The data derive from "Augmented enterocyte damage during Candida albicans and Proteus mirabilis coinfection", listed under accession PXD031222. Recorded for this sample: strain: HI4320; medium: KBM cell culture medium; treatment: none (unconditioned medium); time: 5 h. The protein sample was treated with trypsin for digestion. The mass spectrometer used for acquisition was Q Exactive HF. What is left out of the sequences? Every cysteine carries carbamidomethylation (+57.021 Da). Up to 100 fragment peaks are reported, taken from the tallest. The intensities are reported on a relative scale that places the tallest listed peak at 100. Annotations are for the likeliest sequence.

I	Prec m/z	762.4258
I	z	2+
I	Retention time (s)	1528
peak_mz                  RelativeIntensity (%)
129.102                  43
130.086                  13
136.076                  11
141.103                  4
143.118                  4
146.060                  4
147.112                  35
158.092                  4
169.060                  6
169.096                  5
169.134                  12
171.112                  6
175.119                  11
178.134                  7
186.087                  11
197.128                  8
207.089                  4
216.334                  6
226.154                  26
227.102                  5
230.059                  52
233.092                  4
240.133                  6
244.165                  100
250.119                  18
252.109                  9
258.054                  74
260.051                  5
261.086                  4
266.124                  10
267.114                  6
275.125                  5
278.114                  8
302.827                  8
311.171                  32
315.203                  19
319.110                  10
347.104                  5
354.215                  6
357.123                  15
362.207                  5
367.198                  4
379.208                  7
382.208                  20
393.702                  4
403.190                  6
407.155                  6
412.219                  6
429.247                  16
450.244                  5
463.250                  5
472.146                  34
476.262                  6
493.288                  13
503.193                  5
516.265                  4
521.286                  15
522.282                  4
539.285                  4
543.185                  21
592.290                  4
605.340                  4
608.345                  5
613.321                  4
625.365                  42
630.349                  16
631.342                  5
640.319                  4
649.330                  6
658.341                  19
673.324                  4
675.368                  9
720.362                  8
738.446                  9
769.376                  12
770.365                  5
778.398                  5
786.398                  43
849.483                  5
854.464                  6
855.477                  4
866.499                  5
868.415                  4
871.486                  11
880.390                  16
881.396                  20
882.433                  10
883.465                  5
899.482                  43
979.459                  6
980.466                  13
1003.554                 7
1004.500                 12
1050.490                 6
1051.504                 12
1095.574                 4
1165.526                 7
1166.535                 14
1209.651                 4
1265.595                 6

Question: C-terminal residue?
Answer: The residue is lysine (K).

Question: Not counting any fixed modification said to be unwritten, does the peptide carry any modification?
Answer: No modifications to list.

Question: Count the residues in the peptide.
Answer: The peptide is 14 residues long.

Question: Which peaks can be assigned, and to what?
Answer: y1-18 129.102, y1-17 130.086, a2 143.118, y1 147.112, b2 171.112, y2-18 226.154, y2 244.165, internal-PVN 311.171, y3 315.203, b4-17 367.198, internal-HQI 379.208, internal-PVNA 382.208, b7^2+ 393.702, y4-17 412.219, y4 429.247, b8^2+ 450.244, internal-HQIP 476.262, a5 493.288, internal-HHQI 516.265, b5 521.286, y6-17 608.345, y6 625.365, a6 630.349, b6-18 640.319, b6 658.341, y7 738.446, b7-17 769.376, b7 786.398, y8-17 849.483, y8 866.499, a8 871.486, b8 899.482, y9 1003.554, b11 1209.651

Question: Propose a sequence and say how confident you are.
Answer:
  LGVNHHQIPVNAPK [high]